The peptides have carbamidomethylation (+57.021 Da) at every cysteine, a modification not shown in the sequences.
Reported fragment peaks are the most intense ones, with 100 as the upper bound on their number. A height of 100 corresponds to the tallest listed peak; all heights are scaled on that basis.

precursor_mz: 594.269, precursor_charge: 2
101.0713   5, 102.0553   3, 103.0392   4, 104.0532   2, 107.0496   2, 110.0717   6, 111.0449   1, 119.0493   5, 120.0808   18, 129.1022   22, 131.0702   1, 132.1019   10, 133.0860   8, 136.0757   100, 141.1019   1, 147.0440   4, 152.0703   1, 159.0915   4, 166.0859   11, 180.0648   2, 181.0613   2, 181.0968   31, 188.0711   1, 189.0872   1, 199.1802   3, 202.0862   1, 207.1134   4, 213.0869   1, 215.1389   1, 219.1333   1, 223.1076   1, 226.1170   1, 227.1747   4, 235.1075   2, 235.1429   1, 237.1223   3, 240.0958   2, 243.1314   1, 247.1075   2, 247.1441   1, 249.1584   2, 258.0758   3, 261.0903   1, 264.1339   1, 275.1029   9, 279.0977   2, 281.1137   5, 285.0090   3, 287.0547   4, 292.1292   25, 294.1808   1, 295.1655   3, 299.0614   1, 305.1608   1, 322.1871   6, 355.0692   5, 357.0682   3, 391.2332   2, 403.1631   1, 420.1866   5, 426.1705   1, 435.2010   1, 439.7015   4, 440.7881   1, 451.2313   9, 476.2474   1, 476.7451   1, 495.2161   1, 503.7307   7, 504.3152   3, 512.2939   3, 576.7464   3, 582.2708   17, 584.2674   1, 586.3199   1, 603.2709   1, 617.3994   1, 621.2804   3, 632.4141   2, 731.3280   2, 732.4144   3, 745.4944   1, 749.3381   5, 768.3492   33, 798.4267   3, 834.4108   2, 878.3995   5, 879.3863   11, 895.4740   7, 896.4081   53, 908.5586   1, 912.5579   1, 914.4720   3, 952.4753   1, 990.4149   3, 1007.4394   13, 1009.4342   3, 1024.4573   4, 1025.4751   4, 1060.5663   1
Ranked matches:
* YQQWMERF, 99%
Modified residues: none
Elemental formula: C55H74N14O14S
Calculated monoisotopic mass: 1186.5230 Da
Bond coverage: 7 of 7
Protein match: Zinc phosphodiesterase ELAC protein 2 (ELAC2, Q9BQ52)
Protein's organism: Homo sapiens
Neutral mass: 1186.523 Da
Annotated peaks:
immonium Y: 136.0757
y6: 896.4081
y5: 768.3492
b2: 292.1292
immonium F: 120.0808
y4: 582.2708
y7-NH3: 1007.4394
y1: 166.0859
y6-NH3: 879.3863
b2-NH3: 275.1029
y3: 451.2313
y7-H2O++: 503.7307
y2: 322.1871
immonium Q: 101.0713
b3: 420.1866
y6-H2O: 878.3995
y6-H2O++: 439.7015
immonium W: 159.0915
y7: 1024.4573
immonium E: 102.0553
immonium M: 104.0532
a2: 264.1339
internal WMER: 603.2709
b3-NH3: 403.1631
y2-NH3: 305.1608
internal ME: 261.0903

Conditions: Sampled organism(s): Homo sapiens. Sample details: strain: HCC1937; material: cells; extract: HLA class I bound peptides (immunoprecipitation); method: Q Exactive. Which fragmentation method? HCD.